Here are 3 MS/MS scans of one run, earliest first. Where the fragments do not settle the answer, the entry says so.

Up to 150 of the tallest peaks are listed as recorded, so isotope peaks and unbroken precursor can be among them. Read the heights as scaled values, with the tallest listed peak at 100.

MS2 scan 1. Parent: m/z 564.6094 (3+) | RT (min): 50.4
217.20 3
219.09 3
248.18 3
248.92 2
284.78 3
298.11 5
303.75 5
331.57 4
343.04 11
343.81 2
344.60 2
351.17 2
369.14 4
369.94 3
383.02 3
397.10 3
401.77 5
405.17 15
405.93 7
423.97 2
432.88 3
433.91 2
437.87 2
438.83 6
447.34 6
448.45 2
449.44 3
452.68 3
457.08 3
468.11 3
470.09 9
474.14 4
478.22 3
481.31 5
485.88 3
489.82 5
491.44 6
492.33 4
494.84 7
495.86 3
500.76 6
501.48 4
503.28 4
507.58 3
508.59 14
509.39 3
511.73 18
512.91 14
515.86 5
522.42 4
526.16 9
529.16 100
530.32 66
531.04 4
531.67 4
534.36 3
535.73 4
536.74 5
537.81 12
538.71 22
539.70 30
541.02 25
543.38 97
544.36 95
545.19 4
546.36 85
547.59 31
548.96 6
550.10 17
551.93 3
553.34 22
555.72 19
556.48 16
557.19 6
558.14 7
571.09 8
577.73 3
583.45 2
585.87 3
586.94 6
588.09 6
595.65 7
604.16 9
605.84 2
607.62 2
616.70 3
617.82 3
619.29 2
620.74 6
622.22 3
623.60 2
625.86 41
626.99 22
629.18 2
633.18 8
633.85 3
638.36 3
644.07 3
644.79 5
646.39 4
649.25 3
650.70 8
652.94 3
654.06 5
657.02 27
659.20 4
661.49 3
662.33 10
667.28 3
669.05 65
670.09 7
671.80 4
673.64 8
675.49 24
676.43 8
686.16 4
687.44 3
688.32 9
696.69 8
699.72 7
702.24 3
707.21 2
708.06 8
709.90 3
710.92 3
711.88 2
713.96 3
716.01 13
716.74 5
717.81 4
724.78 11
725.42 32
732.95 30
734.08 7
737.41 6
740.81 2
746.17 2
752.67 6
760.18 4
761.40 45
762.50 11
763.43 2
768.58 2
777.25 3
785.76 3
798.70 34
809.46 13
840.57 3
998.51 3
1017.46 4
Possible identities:
1. (cam)-LGDVYVNDAFGTAHR - tentative, 60%
2. LGD(cam)VYVNDAFGTAHR - doubtful, 10%
Assigned peaks, assuming the first: 343.04 = b3, 625.86 = y11++, 675.49 = y12++, 688.32 = y6, 732.95 = y13++, 761.40 = y14++

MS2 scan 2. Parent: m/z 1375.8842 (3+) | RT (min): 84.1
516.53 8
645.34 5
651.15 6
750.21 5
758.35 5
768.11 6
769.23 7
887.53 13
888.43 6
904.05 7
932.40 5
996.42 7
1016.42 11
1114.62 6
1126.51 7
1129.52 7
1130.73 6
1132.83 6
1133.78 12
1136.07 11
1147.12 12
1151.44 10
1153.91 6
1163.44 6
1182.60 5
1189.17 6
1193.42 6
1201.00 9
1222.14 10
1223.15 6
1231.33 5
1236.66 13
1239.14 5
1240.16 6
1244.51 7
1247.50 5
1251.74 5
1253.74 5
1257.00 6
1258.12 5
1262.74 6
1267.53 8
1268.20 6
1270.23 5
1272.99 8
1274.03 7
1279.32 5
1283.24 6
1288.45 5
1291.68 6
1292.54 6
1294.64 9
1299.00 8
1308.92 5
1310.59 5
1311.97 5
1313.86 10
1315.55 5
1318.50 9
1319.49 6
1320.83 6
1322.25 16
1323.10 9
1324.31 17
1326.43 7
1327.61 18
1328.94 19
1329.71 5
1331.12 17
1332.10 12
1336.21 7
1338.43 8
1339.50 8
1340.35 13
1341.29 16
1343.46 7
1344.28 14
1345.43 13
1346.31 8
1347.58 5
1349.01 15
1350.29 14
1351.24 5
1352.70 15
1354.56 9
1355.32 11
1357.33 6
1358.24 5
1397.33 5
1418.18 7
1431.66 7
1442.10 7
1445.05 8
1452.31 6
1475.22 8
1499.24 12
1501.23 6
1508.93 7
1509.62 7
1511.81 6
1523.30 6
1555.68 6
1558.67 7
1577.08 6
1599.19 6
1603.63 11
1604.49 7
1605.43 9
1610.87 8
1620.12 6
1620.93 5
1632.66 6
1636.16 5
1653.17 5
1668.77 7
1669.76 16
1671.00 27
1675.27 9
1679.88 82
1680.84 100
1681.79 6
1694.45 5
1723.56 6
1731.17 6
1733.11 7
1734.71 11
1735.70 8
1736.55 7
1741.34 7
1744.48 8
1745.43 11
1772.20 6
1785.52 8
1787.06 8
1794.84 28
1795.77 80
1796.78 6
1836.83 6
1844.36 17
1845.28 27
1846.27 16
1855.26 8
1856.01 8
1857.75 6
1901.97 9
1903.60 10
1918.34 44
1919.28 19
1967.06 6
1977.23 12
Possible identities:
1. YQFVTEPEDEEDEEDEEEEEDDEDLEELEVLER with a sodium ion in place of a proton (+21.982 Da) (unlocalised) - fairly confident, 90%
Assigned peaks: 645.34 = y5, 758.35 = y6, 887.53 = y7, 888.43 = y7 13C, 1016.42 = y8, 1129.52 = y9, 1136.07 = y18++, 1244.51 = y10, 1499.24 = b24++, 1603.63 = y13, 1604.49 = y13 13C, 1679.88 = y27++, 1744.48 = y28++, 1794.84 = y29++, 1844.36 = y30++

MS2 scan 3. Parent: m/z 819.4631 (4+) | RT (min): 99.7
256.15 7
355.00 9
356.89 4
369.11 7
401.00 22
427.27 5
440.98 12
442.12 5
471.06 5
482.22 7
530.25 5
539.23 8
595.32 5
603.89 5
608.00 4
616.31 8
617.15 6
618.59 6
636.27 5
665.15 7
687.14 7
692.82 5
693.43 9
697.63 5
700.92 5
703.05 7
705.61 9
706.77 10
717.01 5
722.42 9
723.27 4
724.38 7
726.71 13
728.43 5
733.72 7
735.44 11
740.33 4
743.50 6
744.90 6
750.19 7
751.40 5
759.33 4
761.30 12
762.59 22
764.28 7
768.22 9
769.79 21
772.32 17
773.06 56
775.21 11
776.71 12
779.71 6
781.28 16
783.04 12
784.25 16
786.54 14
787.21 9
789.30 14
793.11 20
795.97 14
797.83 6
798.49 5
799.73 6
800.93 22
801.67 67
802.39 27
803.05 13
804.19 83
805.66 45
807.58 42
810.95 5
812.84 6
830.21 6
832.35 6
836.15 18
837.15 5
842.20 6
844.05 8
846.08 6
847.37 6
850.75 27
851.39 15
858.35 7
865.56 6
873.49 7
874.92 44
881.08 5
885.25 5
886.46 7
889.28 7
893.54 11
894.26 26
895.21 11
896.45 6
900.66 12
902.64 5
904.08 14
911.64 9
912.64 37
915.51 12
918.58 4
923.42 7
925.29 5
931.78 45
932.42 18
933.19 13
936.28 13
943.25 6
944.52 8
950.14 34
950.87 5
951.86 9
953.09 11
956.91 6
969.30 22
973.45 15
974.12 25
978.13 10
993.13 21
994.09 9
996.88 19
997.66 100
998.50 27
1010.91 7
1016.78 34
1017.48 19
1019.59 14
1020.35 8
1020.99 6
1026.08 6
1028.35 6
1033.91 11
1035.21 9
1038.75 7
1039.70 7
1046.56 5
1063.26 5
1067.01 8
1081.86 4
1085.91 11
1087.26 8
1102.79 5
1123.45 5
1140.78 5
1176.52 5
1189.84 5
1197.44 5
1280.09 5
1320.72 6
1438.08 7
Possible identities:
1. GVKLVSIGAEEIVDGNVKMTLGM(ox)IWTIILR isolated at M+3 - tentative, 45%
2. GVKLVSIGAEEIVDGNVKM(ox)TLGMIWTIILR isolated at M+3 - tentative, 45%
Assigned peaks, assuming the first: 801.67 = y6, 807.58 = b9-H2O, 931.78 = y16++, 996.88 = y27+++, 1038.75 = y18++

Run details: The protease used was trypsin. How were the ions fragmented? By CID. Fragment m/z values are accurate only to about 0.5.